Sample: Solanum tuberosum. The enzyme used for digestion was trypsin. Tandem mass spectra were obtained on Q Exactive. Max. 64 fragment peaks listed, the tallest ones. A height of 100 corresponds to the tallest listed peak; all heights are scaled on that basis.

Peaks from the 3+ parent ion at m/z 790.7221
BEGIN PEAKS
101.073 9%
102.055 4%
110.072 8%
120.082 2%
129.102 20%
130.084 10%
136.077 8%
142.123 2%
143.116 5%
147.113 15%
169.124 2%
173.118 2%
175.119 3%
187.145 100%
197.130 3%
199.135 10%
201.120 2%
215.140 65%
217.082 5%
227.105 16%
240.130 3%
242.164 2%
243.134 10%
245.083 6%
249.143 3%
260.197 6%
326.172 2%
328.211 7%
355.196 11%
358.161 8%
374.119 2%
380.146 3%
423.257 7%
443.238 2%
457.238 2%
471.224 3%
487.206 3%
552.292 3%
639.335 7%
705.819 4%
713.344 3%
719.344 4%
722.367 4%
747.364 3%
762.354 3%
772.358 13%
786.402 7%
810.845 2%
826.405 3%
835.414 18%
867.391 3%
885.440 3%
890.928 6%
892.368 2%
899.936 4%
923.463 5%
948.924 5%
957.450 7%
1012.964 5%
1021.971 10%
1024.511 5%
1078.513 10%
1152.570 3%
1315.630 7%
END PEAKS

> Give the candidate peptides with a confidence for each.
1. TLIEDEPEKYQTHFSEYIK (confidence 99%)

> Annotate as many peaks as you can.
a2 = 187.145, b2 = 215.140, y1-H2O = 129.102, y13++ = 835.414, y1 = 147.113, int. PEK = 355.196, y17++ = 1078.513, y16++ = 1021.971, y1-NH3 = 130.084, int. IE = 243.134, Imm-Y = 136.077, int. IED = 358.161, Imm-H = 110.072, y6 = 786.402, y5 = 639.335, y3 = 423.257, y10 = 1315.630, y15++ = 957.450, y2 = 260.197, y14-H2O++ = 890.928, y8 = 1024.511, y7 = 923.463, int. SE = 217.082, y16-H2O++ = 1012.964, y14++ = 899.936, y11++ = 722.367, y17+++ = 719.344, Imm-E = 102.055, y9 = 1152.570, int. PEKYQT = 747.364, int. IEDE = 487.206, y13-H2O++ = 826.405, int. SEY = 380.146, b2-H2O = 197.130, Imm-F = 120.082, int. EDE = 374.119